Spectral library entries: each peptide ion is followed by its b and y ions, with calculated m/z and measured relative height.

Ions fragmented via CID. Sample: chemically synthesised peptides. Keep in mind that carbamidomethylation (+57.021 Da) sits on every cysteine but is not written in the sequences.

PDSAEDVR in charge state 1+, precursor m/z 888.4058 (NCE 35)
274.187 <20.00> "y2", 389.214 <3.00> "y3", 500.199 <2.00> "b5", 589.294 <9.00> "y5", 615.226 <3.00> "b6", 676.326 <100.00> "y6", 714.294 <2.00> "b7", 791.353 <2.00> "y7"

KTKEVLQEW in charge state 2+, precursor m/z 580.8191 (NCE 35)
205.097 <30.76> "y1", 230.150 <8.97> "b2", 334.140 <26.93> "y2", 350.224 <2.56> "b6^2+", 358.245 <7.69> "b3", 414.253 <6.41> "b7^2+", 462.198 <23.07> "y3", 466.248 <1.28> "y7^2+", 478.774 <64.11> "b8^2+", 487.287 <17.94> "b4",
586.356 <8.97> "b5", 674.351 <10.25> "y5", 699.440 <60.25> "b6", 803.393 <5.13> "y6", 827.499 <100.00> "b7", 931.488 <15.38> "y7", 956.541 <67.97> "b8", 1032.536 <43.58> "y8"

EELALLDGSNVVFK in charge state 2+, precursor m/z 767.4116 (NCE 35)
259.092 <3.00> "b2", 294.181 <16.00> "y2", 372.177 <7.00> "b3", 393.250 <15.00> "y3", 443.214 <12.00> "b4", 492.318 <7.00> "y4", 546.308 <2.00> "y10^2+", 556.298 <23.00> "b5", 581.827 <1.00> "y11^2+", 606.361 <13.00> "y5",
638.369 <9.00> "y12^2+", 669.382 <37.01> "b6", 693.393 <9.00> "y6", 702.890 <2.00> "y13^2+", 750.414 <48.00> "y7", 784.409 <14.00> "b7", 841.430 <4.00> "b8", 865.441 <100.00> "y8", 928.462 <7.00> "b9", 978.525 <87.99> "y9",
1042.505 <3.00> "b10", 1091.609 <37.99> "y10", 1141.573 <18.99> "b11", 1162.647 <15.00> "y11", 1240.642 <24.00> "b12", 1275.731 <3.00> "y12", 1387.710 <13.00> "b13"

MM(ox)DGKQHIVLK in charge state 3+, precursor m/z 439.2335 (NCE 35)
130.602 <4.54> "y2^2+", 147.113 <7.95> "y1", 236.678 <1.14> "y4^2+", 260.197 <5.68> "y2", 279.083 <10.23> "b2", 305.208 <5.68> "y5^2+", 354.146 <2.27> "b6^2+", 359.265 <12.50> "y3", 369.237 <2.27> "y6^2+", 394.110 <7.95> "b3",
422.676 <12.50> "b7^2+", 433.285 <29.54> "y7^2+", 451.132 <1.14> "b4", 461.795 <31.81> "y8^2+", 472.349 <20.46> "y4", 479.218 <21.59> "b8^2+", 519.309 <100.00> "y9^2+", 528.752 <30.69> "b9^2+", 579.227 <3.41> "b5", 585.294 <28.42> "b10^2+",
592.826 <96.58> "y10^2+", 609.408 <11.36> "y5", 707.285 <2.27> "b6", 737.467 <2.27> "y6"